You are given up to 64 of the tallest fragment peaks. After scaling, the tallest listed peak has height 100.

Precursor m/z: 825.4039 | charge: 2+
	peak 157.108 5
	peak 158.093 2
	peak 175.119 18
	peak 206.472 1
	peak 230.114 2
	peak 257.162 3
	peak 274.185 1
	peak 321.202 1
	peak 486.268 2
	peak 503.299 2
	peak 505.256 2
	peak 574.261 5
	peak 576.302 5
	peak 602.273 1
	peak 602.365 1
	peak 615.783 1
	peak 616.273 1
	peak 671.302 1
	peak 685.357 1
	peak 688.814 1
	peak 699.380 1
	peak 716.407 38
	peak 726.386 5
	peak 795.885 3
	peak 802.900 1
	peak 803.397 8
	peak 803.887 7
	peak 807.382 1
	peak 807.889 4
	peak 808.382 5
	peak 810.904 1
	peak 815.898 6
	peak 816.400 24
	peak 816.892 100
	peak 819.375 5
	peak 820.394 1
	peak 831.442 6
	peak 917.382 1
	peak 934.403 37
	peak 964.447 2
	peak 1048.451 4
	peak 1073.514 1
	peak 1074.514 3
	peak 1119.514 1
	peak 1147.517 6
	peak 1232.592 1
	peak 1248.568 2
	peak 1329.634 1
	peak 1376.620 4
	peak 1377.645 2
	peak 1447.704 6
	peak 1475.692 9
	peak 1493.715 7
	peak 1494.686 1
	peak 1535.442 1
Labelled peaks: precursor-NH3++ at 816.892 | y6 at 716.407 | b8 at 934.403 | precursor-H2O++ at 816.400 | y1 at 175.119 | b13 at 1475.692 | y13 at 1493.715 | a13 at 1447.704 | b10 at 1147.517 | y7 at 831.442 | b10++ at 574.261 | b7 at 819.375 | y1-H2O at 157.108 | b9 at 1048.451 | b12 at 1376.620 | y9 at 1074.514 | y2-NH3 at 257.162 | internal TQ at 230.114 | y1-NH3 at 158.093 | y4 at 503.299 | b11 at 1248.568 | y4-NH3 at 486.268 | b4 at 505.256 | a10 at 1119.514 | b11-H2O++ at 615.783 | b12++ at 688.814 | b11-NH3++ at 616.273 | y11 at 1232.592 | y5 at 602.365 | b8-NH3 at 917.382 | y6-NH3 at 699.380 | y2 at 274.185
Proposed peptides:
* RFNSANEDNVTQVR, probability 0.99
Formula: C67H108N24O25 | Theoretical neutral mass: 1648.7917 Da | Bonds covered: 11 of 13 | Protein match: Catalase (Cat, P24270) | Location: 431-444 | Species: Mus musculus | Observed mass: 1648.793 Da

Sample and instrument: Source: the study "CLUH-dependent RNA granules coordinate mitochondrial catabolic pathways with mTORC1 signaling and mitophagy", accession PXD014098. The sample under study is from Mus musculus. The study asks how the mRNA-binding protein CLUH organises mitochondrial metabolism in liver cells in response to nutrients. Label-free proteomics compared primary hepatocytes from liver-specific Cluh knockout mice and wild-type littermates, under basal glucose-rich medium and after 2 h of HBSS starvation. Sample details: material: primary hepatocytes; genotype: liver-specific Cluh knockout. Enzyme: trypsin. Instrument and fragmentation method: Q Exactive, HCD.